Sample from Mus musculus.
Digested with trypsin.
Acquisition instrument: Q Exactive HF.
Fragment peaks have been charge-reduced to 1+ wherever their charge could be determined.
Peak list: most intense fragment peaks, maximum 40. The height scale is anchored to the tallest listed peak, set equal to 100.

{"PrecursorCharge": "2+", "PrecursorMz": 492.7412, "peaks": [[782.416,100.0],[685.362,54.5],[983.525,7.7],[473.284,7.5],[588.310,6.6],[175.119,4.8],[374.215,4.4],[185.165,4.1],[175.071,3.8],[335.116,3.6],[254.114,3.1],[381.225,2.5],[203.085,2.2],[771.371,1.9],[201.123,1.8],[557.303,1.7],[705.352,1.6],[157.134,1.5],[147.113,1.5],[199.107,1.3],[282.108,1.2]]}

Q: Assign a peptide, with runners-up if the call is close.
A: DSPPDVAGAR, secure, 99%

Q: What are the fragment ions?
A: 782.416: y8 | 685.362: y7 | 473.284: y5 | 588.310: y6 | 175.119: y1 | 374.215: y4 | 175.071: a2 | 282.108: b3-H2O

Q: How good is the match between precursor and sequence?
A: Using the theoretical m/z of 492.7409, one obtains an error of +0.6 ppm.

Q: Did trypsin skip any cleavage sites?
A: None.